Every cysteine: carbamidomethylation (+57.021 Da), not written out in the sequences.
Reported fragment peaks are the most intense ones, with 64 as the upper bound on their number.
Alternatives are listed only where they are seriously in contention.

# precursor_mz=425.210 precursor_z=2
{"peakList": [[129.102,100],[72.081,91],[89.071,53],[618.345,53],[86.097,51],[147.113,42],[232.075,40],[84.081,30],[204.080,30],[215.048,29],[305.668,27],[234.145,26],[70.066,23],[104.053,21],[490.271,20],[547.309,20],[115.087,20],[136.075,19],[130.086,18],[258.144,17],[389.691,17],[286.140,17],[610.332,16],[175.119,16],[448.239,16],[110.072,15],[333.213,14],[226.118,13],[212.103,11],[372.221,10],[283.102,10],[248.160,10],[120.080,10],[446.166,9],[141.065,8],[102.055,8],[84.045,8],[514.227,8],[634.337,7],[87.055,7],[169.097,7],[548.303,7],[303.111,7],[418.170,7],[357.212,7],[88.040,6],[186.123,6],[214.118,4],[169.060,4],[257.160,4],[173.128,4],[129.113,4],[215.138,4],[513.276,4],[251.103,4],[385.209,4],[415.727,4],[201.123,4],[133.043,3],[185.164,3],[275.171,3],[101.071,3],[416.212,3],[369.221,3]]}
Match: ACAVDVSK
Assignment confidence: firm
Next best: none
PTMs: only the fixed ones
Chemical formula: C34H60N10O13S
Share of listed intensity explained: 51%
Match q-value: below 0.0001
Organism: Nasonia vitripennis
Precursor neutral mass: 848.405 Da
Fragment ions: 72.081 (imm V) | 84.081 (imm K-NH3) | 88.040 (imm D) | 129.102 (y1-H2O) | 130.086 (y1-NH3) | 133.043 (imm C(cam)) | 147.113 (y1) | 204.080 (a2) | 232.075 (b2) | 234.145 (y2) | 286.140 (AVD internal) | 303.111 (b3) | 333.213 (y3) | 385.209 (AVDV internal) | 389.691 (y7 2+) | 446.166 (CAVD internal) | 448.239 (y4) | 547.309 (y5) | 618.345 (y6)

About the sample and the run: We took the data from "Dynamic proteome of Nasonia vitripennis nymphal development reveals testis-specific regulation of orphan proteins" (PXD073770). Derived from Nasonia vitripennis. Peptides were generated by digestion with trypsin. Mass spectrometer: Q Exactive HF.